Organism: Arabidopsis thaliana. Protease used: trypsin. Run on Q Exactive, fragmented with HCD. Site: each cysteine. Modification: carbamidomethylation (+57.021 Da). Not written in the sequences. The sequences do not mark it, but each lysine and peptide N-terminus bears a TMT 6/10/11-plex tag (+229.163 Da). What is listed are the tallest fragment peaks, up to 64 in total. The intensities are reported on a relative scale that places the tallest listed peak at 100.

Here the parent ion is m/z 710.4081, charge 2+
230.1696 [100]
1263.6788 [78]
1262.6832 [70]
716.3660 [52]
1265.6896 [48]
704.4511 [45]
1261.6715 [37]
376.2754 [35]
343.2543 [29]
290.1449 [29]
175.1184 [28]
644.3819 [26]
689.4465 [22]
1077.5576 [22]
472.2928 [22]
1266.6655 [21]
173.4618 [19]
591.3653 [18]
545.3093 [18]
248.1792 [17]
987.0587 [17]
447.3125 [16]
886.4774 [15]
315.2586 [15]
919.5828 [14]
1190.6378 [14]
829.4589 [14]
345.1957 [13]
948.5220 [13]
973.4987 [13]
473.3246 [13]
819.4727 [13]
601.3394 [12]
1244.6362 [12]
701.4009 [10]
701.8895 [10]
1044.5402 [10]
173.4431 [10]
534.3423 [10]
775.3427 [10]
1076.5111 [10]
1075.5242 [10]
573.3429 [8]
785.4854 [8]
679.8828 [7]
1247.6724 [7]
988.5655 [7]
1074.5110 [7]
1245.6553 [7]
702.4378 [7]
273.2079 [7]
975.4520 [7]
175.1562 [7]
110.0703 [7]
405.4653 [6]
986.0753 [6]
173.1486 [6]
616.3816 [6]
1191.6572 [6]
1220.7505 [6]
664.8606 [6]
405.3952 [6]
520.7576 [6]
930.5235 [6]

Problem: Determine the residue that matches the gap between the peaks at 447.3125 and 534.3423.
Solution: The gap equals 87.0298 and corresponds to serine (S), which has a residue mass of 87.0320.

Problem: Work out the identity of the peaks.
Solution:
- 376.2754: y1 +K
- 447.3125: y2 +A
- 534.3423: y3 +S
- 591.3653: y4 +G
- 704.4511: y5 +L
- 819.4727: y6 +D
- 948.5220: y7 +E
- 1077.5576: y8 +E
- 343.2543: b1 +L
- 472.2928: b2 +E
- 601.3394: b3 +E
- 716.3660: b4 +D
- 829.4589: b5 +L
- 886.4774: b6 +G
- 973.4987: b7 +S
- 1044.5402: b8 +A
- 315.2586: a1
- 573.3429: a3
- 701.4009: parent-H2O²⁺
- 701.8895: parent-NH3²⁺
- 230.1696: cleaved tag

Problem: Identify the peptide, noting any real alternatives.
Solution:
- LEEDLGSAK (0.99)

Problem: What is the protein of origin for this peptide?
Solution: MAR-binding filament-like protein 1 (MFP1, Q9LW85), residues 674 to 682; it is shared, with other genes numbering 3.

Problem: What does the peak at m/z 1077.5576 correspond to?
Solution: Identity of m/z 1077.5576: y8 - the last 8 residues (EEDLGSAK), charge 1+.

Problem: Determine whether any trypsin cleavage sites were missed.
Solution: Zero.